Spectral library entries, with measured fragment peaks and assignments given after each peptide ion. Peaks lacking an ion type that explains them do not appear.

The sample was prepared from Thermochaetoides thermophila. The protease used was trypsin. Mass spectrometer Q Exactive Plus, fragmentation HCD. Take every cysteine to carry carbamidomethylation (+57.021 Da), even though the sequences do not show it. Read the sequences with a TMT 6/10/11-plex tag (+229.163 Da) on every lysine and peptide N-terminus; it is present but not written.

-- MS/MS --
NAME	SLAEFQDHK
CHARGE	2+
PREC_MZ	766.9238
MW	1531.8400
110.07 623 <imm. H>
230.17 5392 <whole tag>
289.21 431 <a1>
317.20 1877 <b1>
376.27 3583 <y1>
402.29 617 <a2>
430.29 1495 <b2>
501.32 1767 <b3>
513.33 10000 <y2>
628.36 936 <y3>
630.36 3057 <b4>
749.44 424 <a5>
756.42 950 <y4>
757.92 2272 <p-H2O(2+)>
777.43 1466 <b5>
903.49 1918 <y5>
905.49 1294 <b6>
1020.52 8314 <b7>
1032.54 1218 <y6>
1103.56 1612 <y7>
1129.58 492 <a8>
1157.58 1466 <b8>
1216.64 1016 <y8>
Est. probability: 99%

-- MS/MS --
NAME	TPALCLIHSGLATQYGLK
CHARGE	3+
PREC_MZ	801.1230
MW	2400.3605
110.07 6611 <imm. H>
133.04 997 <imm. C(cam)>
136.08 1672 <imm. Y>
225.10 898 <int HS>
230.17 5386 <whole tag>
303.22 1033 <a1>
331.22 3240 <b1>
376.27 5273 <y1>
489.36 1826 <y2>
499.31 1149 <b3>
546.38 5405 <y3>
555.30 701 <int PALCL>
568.33 3142 <b8(2+)>
602.84 812 <b9-H2O(2+)>
611.84 2308 <b9(2+)>
612.39 2467 <b4>
631.35 3296 <b10-H2O(2+)>
640.35 3523 <b10(2+)>
693.39 874 <y11-H2O(2+)>
696.90 3762 <b11(2+)>
702.39 2183 <y11(2+)>
709.44 6309 <y4>
732.41 2158 <b12(2+)>
772.42 6064 <b5>
773.93 1842 <b13-H2O(2+)>
782.94 896 <b13(2+)>
795.13 2102 <p-H2O(3+)>
820.48 1384 <y5-NH3>
837.50 2891 <y5>
837.96 814 <b14-H2O(2+)>
846.97 1212 <b14(2+)>
857.51 1028 <a6>
885.51 8940 <b6>
938.55 5781 <y6>
970.59 1174 <a7>
998.59 10000 <b7>
1009.59 5083 <y7>
1036.08 779 <y17(2+)>
1122.67 1147 <y8>
1135.65 753 <b8>
1179.69 3862 <y9>
1266.72 5044 <y10>
1403.78 2188 <y11>
Est. probability: 99%

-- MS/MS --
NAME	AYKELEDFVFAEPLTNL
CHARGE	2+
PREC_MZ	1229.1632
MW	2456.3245
120.08 334 <imm. F>
183.15 2004 <int PL-CO>
211.14 2184 <int PL>
215.14 356 <int LT>
216.10 1569 <int TN>
219.11 311 <int FA>
229.12 356 <y2-NH3>
230.17 913 <whole tag>
246.14 647 <y2>
247.14 273 <int FV>
294.18 975 <int PLT-H2O>
298.14 403 <int AEP>
301.21 432 <b1>
312.19 1819 <int PLT>
329.18 377 <y3-H2O>
330.16 809 <y3-NH3>
347.19 1213 <y3>
426.23 1250 <int PLTN>
539.32 1146 <y5-H2O>
540.30 752 <y5-NH3>
557.33 4624 <y5>
727.90 7446 <b8(2+)>
768.43 309 <b9-H2O(2+)>
777.43 10000 <b9(2+)>
821.53 1038 <b3>
850.97 6562 <b10(2+)>
877.48 348 <b11-H2O(2+)>
886.49 4988 <b11(2+)>
950.57 1177 <b4>
951.01 5728 <b12(2+)>
999.53 634 <b13(2+)>
1063.65 1111 <b5>
1192.69 1031 <b6>
1307.72 3806 <b7>
1426.80 366 <a8>
1454.79 1924 <b8>
1525.86 462 <a9>
1553.86 2073 <b9>
1700.93 824 <b10>
1771.96 520 <b11>
Est. probability: 99%